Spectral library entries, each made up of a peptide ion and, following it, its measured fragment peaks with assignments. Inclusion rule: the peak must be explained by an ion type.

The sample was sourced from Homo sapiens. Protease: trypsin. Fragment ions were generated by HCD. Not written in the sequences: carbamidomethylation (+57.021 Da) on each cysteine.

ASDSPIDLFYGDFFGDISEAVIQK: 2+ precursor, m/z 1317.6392
120.081	199	imm. F
147.113	221	y1
183.149	286	internal PI-CO
211.144	190	internal PI
242.150	278	internal IQ
257.160	258	y2-H2O
258.144	424	y2-NH3
275.171	501	y2
326.170	999	internal PID
361.134	351	b4
388.255	939	y3
413.203	310	internal DSPI
439.255	331	internal PIDL
458.188	299	b5
487.322	429	y4
558.362	500	y5
571.273	249	b6
586.324	195	internal PIDLF
668.287	352	b7-H2O
686.296	494	b7
687.402	210	y6
774.436	617	y7
781.372	377	b8-H2O
799.380	516	b8
887.524	331	y8
928.440	234	b9-H2O
946.450	438	b9
1059.566	602	y10
1206.639	332	y11
1353.705	389	y12
1468.732	221	y13
1525.752	969	y14
1688.818	873	y15
1835.879	616	y16
2063.992	200	y18
Estimated confidence: 0.99

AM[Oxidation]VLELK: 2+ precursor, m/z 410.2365
129.102	999	y1-H2O
130.086	467	y1-NH3
147.113	703	y1
155.081	250	b2-CH4SO
219.080	308	b2
260.196	529	y2
342.203	188	internal VLE
371.229	149	y3-H2O
378.236	247	precursor-CH4SO++
502.322	185	y4
601.392	478	y5
Estimated confidence: 0.98